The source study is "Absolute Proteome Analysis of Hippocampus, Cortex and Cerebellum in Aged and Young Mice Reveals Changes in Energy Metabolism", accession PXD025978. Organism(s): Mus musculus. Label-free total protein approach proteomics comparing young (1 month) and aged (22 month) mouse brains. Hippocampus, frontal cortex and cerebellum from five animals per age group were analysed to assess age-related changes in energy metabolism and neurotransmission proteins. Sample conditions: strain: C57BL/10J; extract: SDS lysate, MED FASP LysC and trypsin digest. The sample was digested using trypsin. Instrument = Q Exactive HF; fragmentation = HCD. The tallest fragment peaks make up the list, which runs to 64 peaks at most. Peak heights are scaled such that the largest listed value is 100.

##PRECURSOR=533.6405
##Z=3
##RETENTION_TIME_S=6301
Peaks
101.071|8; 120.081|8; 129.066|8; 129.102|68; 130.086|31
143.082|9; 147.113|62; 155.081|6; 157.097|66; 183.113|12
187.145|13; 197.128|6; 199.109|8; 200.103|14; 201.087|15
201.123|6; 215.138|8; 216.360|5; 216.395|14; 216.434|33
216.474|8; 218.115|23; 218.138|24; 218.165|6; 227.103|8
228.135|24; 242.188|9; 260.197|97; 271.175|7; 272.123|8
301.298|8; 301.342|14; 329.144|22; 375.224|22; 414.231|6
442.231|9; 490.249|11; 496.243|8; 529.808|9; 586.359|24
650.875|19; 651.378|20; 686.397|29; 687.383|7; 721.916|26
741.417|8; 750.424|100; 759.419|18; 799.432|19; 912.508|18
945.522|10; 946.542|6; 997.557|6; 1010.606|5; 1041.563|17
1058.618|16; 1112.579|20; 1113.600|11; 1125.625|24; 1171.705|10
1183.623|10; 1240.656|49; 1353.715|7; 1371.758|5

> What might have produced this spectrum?
VGAAEIISRIVDDLK (confidence 0.99)

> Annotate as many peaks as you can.
101.071 -> internal GA-CO, 129.066 -> internal GA, 129.102 -> a2, 130.086 -> y1-NH3, 143.082 -> internal AA, 147.113 -> y1, 157.097 -> b2, 183.113 -> internal IS-H2O, 200.103 -> internal GAA, 201.087 -> internal AE, 201.123 -> internal IS, 228.135 -> b3, 242.188 -> y2-H2O, 260.197 -> y2, 272.123 -> internal AAE, 329.144 -> internal GAAE, 375.224 -> y3, 490.249 -> y4, 529.808 -> y9^2+, 586.359 -> y10^2+, 650.875 -> y11^2+, 651.378 -> y11^2+ isotope, 686.397 -> y12^2+, 721.916 -> y13^2+, 741.417 -> b8, 750.424 -> y14^2+, 945.522 -> y8, 1010.606 -> b10, 1058.618 -> y9, 1171.705 -> y10